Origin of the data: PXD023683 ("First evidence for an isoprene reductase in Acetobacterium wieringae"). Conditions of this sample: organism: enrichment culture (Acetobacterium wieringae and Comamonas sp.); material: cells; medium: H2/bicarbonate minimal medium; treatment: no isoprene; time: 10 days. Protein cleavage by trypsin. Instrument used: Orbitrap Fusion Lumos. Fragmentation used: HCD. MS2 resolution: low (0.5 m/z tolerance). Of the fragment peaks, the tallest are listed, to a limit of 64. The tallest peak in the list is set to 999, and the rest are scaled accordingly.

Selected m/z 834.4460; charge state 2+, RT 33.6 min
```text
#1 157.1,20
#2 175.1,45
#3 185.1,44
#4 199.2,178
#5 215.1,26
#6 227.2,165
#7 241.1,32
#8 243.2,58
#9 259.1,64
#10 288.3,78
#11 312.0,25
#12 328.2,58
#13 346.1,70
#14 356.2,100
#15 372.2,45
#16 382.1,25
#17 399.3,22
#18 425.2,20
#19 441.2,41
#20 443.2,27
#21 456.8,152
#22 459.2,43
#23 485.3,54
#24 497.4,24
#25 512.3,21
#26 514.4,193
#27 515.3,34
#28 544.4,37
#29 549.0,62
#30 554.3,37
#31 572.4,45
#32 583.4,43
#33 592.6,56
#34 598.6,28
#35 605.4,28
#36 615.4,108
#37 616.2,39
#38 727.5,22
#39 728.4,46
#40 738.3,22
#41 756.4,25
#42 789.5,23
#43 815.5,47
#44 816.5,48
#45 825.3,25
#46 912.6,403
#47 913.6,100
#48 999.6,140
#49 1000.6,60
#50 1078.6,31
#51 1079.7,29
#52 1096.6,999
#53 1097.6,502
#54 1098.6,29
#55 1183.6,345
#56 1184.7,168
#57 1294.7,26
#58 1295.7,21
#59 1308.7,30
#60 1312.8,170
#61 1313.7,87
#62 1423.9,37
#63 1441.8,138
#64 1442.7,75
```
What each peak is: y1 +R = 175.1, y2 +I = 288.3, y4 +PE = 514.4, y5 +T = 615.4, y6 +L = 728.4, y7 +S = 815.5, y8 +P = 912.6, y8++ = 456.8, y9 +S = 999.6, y10 +P = 1096.6, y10++ = 549.0, y11 +S = 1183.6, y12 +E = 1312.8, y13 +E = 1441.8, b2 +LL = 227.2, b3 +E = 356.2, b4 +E = 485.3, b5 +S = 572.4, b7 +PS = 756.4, y1-H2O = 157.1, y4-NH3 = 497.4, y10-H2O = 1078.6, y12-H2O = 1294.7, y13-H2O = 1423.9, b5-H2O = 554.3, b7-H2O = 738.3, a2 = 199.2, a3 = 328.2, a5 = 544.4, y4 iso1 = 515.3, y5 iso1 = 616.2, y8 iso1 = 913.6, y9 iso1 = 1000.6, y10 iso1 = 1097.6, y11 iso1 = 1184.7, y12 iso1 = 1313.7, y13 iso1 = 1442.7
Call: LLEESPSPSLTPEIR
ID confidence: 0.99
Mods: none; Theoretical neutral mass: 1666.8778 Da; Precursor neutral mass: 1666.877 Da; Order not shown by the fragments: P12-E13